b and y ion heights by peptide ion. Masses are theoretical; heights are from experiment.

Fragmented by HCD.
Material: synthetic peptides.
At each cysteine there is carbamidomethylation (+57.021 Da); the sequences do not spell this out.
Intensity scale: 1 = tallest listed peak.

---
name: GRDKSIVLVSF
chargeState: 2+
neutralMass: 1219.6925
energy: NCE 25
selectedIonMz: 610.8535
data:
  484.798: 1.00  # b9++
  435.264: 0.41  # b8++
  253.118: 0.37  # y2
  869.520: 0.34  # b8
  528.314: 0.31  # b10++
  756.436: 0.28  # b7
  968.589: 0.28  # b9
  352.187: 0.10  # y3
  657.368: 0.10  # b6
  378.722: 0.09  # b7++
  166.086: 0.08  # y1
  465.271: 0.05  # y4
  457.252: 0.02  # b4
  544.284: 0.02  # b5
  564.339: 0.02  # y5
  1055.621: 0.02  # b10

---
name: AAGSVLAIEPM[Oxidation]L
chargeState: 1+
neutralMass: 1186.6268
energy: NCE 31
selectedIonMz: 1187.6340
data:
  376.190: 1.00  # y3
  570.325: 0.27  # b7
  499.287: 0.20  # b6
  279.137: 0.19  # y2
  683.409: 0.10  # b8
  386.203: 0.06  # b5
  812.451: 0.06  # b9
  287.135: 0.04  # b4
  505.233: 0.04  # y4

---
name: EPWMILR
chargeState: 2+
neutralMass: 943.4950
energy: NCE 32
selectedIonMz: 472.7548
data:
  532.328: 1.00  # y4
  718.407: 0.86  # y5
  401.287: 0.74  # y3
  288.203: 0.57  # y2
  175.119: 0.37  # y1
  408.233: 0.09  # y6++
  227.103: 0.02  # b2
  359.707: 0.02  # y5++

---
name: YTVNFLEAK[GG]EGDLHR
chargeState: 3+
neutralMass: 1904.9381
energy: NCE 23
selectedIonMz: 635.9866
data:
  821.421: 1.00  # y13++
  771.887: 0.56  # y12++
  871.945: 0.32  # y14++
  265.118: 0.27  # b2
  714.865: 0.23  # y11++
  641.331: 0.20  # y10++
  597.310: 0.09  # y5
  584.789: 0.07  # y9++
  726.353: 0.06  # y6
  520.268: 0.05  # y8++
  478.230: 0.03  # b4
  484.749: 0.03  # y7++
  625.298: 0.03  # b5
  1039.528: 0.03  # y8
  1168.571: 0.03  # y9
  175.119: 0.02  # y1
  425.262: 0.02  # y3
  540.289: 0.02  # y4
  738.382: 0.02  # b6
  312.178: 0.01  # y2
  741.349: 0.01  # b12++
  866.420: 0.01  # b14++
  968.491: 0.01  # y7

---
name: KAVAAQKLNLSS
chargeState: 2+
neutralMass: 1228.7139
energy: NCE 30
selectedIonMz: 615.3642
data:
  562.843: 1.00  # b11++
  200.139: 0.91  # b2
  299.208: 0.88  # b3
  931.521: 0.88  # y9
  370.245: 0.85  # b4
  519.327: 0.82  # b10++
  441.282: 0.67  # b5
  860.484: 0.67  # y8
  1030.589: 0.67  # y10
  569.341: 0.61  # b6
  1101.626: 0.55  # y11
  810.520: 0.42  # b8
  193.082: 0.39  # y2
  661.388: 0.36  # y6
  789.446: 0.36  # y7
  462.785: 0.33  # b9++
  697.436: 0.27  # b7
  924.562: 0.27  # b9
  106.050: 0.24  # y1
  1037.647: 0.15  # b10
  306.166: 0.12  # y3
  533.293: 0.09  # y5
  405.763: 0.06  # b8++
  420.209: 0.06  # y4